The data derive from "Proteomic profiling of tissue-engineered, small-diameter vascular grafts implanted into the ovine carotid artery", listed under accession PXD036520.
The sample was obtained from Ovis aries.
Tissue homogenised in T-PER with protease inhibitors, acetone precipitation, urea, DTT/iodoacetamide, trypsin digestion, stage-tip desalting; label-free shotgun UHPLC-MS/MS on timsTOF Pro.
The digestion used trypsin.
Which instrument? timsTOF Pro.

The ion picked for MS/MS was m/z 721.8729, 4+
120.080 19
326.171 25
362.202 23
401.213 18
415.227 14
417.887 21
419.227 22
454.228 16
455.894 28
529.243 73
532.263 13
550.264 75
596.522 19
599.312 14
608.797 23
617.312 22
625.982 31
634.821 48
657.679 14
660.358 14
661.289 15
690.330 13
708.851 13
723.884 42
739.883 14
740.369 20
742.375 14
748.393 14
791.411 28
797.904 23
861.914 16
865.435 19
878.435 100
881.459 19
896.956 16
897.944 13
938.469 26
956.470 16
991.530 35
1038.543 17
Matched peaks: 362.202 [y3]; 419.227 [y4]; 550.264 [y5]; 791.411 [y7]; 878.435 [y8]; 991.530 [y9]; 529.243 [b4]; 634.821 [b11^2+]; 455.894 [b12^3+]; 739.883 [b13^2+]; 896.956 [b16^2+]; 401.213 [y4-18]; 532.263 [y5-18]; 661.289 [y6-17]; 938.469 [b17-18^2+]; 1038.543 [b19-18^2+]; 326.171 [internal PLD]
First choice: HLYDPKLGTDQPLDQATISLQMGTNK
Conf.: 90%
Other candidates: none
Molecular formula: C125H202N34O42S; Mass error: +6.5 ppm; Explained intensity: 57%; From protein: Calponin-1 (CNN1, Q7YRL2); Position in protein: 187-212; Protein's organism: Ovis aries; Measured neutral mass: 2883.462 Da